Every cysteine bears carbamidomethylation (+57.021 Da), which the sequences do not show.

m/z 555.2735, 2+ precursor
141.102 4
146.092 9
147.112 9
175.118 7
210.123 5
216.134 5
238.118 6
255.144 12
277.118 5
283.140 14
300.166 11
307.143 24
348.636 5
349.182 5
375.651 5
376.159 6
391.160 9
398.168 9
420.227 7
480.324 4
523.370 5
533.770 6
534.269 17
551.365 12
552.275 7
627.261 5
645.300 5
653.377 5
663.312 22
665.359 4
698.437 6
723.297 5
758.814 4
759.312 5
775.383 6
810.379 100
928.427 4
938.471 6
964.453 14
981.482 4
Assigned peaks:
y1: 147.112
int. FE: 277.118
y2: 307.143
int. FEN: 391.160
y3: 420.227
y4: 534.269
y5-H2O: 645.300
y5: 663.312
y6: 810.379
y7: 938.471
Candidate sequences:
- [Acetyl]-EKFENLCK	high, 90%
Mods: acetylation on the N-terminus | Formula: C48H76N12O16S | Precursor mass error: +9.1 ppm | Explained intensity: 50% | Protein: Putative heat shock protein HSP 90-beta-3 (HSP90AB3P, Q58FF7) | Protein positions: 431-438 | Protein's organism: Homo sapiens | Observed mass: 1108.532 Da | Order not shown by the fragments: none

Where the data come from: Source organism: Homo sapiens. The sample: strain: NB4; material: cells; medium: RPMI-1640; method: label-free nanoLC-MS/MS, Q Exactive, Top10 HCD. Enzyme used for proteolysis: trypsin. Fragmentation | HCD.